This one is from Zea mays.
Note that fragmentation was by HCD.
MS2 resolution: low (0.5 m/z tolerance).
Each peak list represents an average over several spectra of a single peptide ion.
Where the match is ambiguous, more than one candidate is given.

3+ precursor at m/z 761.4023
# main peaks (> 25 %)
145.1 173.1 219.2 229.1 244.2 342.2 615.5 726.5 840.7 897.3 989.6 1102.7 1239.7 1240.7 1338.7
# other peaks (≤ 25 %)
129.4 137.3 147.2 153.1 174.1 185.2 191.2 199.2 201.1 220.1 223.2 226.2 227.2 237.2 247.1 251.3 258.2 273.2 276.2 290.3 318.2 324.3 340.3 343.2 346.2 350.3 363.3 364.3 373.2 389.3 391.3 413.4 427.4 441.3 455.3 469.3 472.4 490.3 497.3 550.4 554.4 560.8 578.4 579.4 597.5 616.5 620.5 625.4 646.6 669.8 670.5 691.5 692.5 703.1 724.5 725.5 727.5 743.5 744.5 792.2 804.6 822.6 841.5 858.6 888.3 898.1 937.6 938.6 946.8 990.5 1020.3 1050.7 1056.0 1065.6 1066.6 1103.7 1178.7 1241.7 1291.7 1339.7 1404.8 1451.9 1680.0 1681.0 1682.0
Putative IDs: {"TAAFVLPMIVHIMDQPELEK": "99%"}
Mods: none
Molecular formula: C104H168N24O29S2
Calculated monoisotopic mass: 2281.1850 Da
Share of listed intensity explained: 61%
Bonds covered: 17 of 19
Order not shown by the fragments: T1-A2, P16-E17
Peak identities:
mz,ion
147.2,y1 +K
276.2,y2 +E
389.3,y3 +L
615.5,y5 +PE
743.5,y6 +Q
858.6,y7 +D
989.6,y8 +M
1102.7,y9 +I
1239.7,y10 +H
620.5,y10(2+)
1338.7,y11 +V
669.8,y11(2+)
1451.9,y12 +I
726.5,y12(2+)
792.2,y13(2+) +M
1680.0,y14 +P
840.7,y14(2+)
897.3,y15(2+) +L
946.8,y16(2+) +V
1020.3,y17(2+) +F
1056.0,y18(2+) +A
173.1,b2 +TA
244.2,b3 +A
391.3,b4 +F
490.3,b5 +V
258.2,y2-H2O
597.5,y5-H2O
725.5,y6-H2O
937.6,y16-H2O(2+)
226.2,b3-H2O
227.2,b3-NH3
373.2,b4-H2O
472.4,b5-H2O
145.1,a2
363.3,a4
616.5,y5 13C
744.5,y6 13C
990.5,y8 13C
1103.7,y9 13C
1240.7,y10 13C
1339.7,y11 13C
1681.0,y14 13C